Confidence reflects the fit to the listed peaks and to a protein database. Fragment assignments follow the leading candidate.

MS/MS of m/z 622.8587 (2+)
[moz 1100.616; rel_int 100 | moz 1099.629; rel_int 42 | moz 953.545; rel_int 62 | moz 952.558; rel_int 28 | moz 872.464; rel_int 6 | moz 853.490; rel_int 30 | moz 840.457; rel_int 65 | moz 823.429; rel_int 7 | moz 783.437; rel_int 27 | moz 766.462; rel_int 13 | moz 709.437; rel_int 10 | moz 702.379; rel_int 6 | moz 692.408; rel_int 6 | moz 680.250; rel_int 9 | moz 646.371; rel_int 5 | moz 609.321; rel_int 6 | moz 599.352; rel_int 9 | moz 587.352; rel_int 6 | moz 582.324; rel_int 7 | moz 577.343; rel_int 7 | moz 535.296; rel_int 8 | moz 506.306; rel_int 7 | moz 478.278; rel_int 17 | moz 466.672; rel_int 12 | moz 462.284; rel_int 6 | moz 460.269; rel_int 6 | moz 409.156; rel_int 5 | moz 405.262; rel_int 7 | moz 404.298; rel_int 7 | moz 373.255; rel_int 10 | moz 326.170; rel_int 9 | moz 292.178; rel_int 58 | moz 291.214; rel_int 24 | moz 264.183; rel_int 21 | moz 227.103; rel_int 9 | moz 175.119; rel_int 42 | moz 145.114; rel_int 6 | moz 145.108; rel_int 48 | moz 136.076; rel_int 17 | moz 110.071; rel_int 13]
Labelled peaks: 175.119: y1 +R, 373.255: y3 +VV, 599.352: y5 +PE, 783.437: y7 +PS, 840.457: y8 +G, 953.545: y9 +I, 292.178: b1 +[+144.1021]-F, 405.262: b2 +I, 462.284: b3 +G, 646.371: b5 +PS, 872.464: b7 +PE, 582.324: y5-NH3, 823.429: y8-NH3, 264.183: a1, 227.103: internal-PE, 326.170: internal-PEV, 609.321: internal-PSPEVV, 145.108: intact tag
Proposed peptides:
1) [+144.1021]-FIGPSPEVVR - 0.99
Matched intensity: 52%
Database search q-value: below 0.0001
Precursor neutral mass: 1243.703 Da

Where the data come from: Sample species: Mus musculus. Conditions of this sample: material: sperm; itraq mix: Cmtm4 knockout and wild type. The digesting enzyme was trypsin. Measurements were performed with Q Exactive as the instrument.